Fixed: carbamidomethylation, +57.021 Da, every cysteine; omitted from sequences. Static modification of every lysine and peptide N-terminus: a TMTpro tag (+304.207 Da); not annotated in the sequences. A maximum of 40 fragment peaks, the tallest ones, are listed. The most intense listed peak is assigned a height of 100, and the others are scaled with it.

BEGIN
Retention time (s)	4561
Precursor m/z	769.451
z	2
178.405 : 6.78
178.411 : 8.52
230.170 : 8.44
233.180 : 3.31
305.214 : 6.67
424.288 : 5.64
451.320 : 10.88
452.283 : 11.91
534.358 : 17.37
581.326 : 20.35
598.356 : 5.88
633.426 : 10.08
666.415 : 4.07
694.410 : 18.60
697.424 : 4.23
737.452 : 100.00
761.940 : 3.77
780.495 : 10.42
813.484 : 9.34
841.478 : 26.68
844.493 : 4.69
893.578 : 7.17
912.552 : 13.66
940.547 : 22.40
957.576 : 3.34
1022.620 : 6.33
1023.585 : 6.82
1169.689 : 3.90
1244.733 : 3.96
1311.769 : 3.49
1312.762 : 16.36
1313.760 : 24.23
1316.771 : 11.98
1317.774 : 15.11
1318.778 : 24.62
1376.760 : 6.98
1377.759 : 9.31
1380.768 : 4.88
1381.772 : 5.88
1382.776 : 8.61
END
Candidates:
- FELFVM(+15.99)K (confidence 0.99)
Elemental formula: C61[13C]14H118N10[15N]4O17S
Calculated mass: 1536.8871 Da
Intensity explained: 66%
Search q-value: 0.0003
From protein: Lysine--tRNA ligase (KARS1, Q15046)
Protein's organism: Homo sapiens
Observed mass: 1536.887 Da
Ions assigned: 305.21 -> cleaved tag, 424.29 -> a1, 451.32 -> y1, 452.28 -> b1, 534.36 -> y2-CH4SO, 581.33 -> b2, 598.36 -> y2, 633.43 -> y3-CH4SO, 666.42 -> a3, 694.41 -> b3, 697.42 -> y3, 737.45 -> parent-CH4SO²⁺, 780.50 -> y4-CH4SO, 813.48 -> a4, 841.48 -> b4, 844.49 -> y4, 893.58 -> y5-CH4SO, 912.55 -> a5, 940.55 -> b5, 957.58 -> y5, 1022.62 -> y6-CH4SO, 1023.59 -> b6-CH4SO

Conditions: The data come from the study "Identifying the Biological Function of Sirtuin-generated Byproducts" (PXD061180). The sample originates from Homo sapiens. Digestion protease: trypsin. The mass spectrometer used was Orbitrap Fusion Lumos, with HCD as the fragmentation method.